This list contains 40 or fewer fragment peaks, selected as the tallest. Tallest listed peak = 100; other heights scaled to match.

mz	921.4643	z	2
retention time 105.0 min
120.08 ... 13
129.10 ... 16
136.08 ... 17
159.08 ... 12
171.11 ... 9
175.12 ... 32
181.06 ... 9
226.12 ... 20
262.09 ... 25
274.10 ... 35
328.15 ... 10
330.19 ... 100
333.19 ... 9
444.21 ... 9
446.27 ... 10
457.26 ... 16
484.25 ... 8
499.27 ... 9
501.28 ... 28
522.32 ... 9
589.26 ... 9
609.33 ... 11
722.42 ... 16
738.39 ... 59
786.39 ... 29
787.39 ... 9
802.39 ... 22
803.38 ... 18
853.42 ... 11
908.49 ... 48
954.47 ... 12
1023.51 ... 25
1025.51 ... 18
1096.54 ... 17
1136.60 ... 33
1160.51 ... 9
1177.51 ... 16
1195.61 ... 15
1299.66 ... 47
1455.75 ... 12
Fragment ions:
175.12 → y1
333.19 → y3
446.27 → y4
609.33 → y5
722.42 → y6
908.49 → y8
1023.51 → y9
1136.60 → y10
1299.66 → y11
1455.75 → y13
159.08 → b2
274.10 → b3
444.21 → b5
136.08 → Imm-Y
Assignment: TGDLGVYLDGELYITGR
Confidence: 99%
Modifications: none; Molecular formula: C82H128N20O28; Calculated monoisotopic mass: 1840.9207 Da; Intensity explained: 38%

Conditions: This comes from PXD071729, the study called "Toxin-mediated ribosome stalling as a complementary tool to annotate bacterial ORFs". The sample originates from Mycobacterium tuberculosis H37Rv. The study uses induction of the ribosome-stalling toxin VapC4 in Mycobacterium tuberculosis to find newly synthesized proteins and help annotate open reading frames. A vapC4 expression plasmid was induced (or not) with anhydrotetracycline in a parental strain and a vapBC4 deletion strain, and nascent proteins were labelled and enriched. The peptides result from digestion with trypsin. Mass spectrometer used: Orbitrap Eclipse.